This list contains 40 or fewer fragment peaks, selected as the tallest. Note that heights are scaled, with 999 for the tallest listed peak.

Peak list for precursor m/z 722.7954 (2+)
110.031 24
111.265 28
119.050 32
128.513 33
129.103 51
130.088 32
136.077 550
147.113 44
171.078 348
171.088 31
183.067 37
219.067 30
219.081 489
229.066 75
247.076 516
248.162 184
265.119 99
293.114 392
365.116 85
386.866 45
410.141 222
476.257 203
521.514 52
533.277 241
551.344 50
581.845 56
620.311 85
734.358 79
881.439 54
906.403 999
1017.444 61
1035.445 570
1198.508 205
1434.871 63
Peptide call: DMYEGDNSGPMTK
Match confidence: confident, 99%
Modifications: none
Chemical formula: C58H89N15O24S2
Theoretical neutral mass: 1443.5646 Da
Error: +8.0 ppm
Share of listed intensity explained: 84%
Cleavages seen: 9 of 12
Organism: Homo sapiens
Measured neutral mass: 1443.576 Da
Order taken from the database: D1-M2, G5-D6, P10-M11
Annotated peaks:
110.031 24 none
111.265 28 none
119.050 32 none
128.513 33 none
129.103 51 y1-H2O
130.088 32 y1-NH3
136.077 550 immonium Y
147.113 44 y1
171.078 348 none
171.088 31 none
183.067 37 none
219.067 30 none
219.081 489 a2
229.066 75 b2-H2O
247.076 516 b2
248.162 184 y2
265.119 99 internal-YE-CO
293.114 392 internal-YE
365.116 85 none
386.866 45 none
410.141 222 b3
476.257 203 y4
521.514 52 none
533.277 241 y5
551.344 50 none
581.845 56 none
620.311 85 y6
734.358 79 y7
881.439 54 none
906.403 999 y9
1017.444 61 y10-H2O
1035.445 570 y10
1198.508 205 y11
1434.871 63 none

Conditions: Sample from Homo sapiens. MS2 fragmentation method: HCD.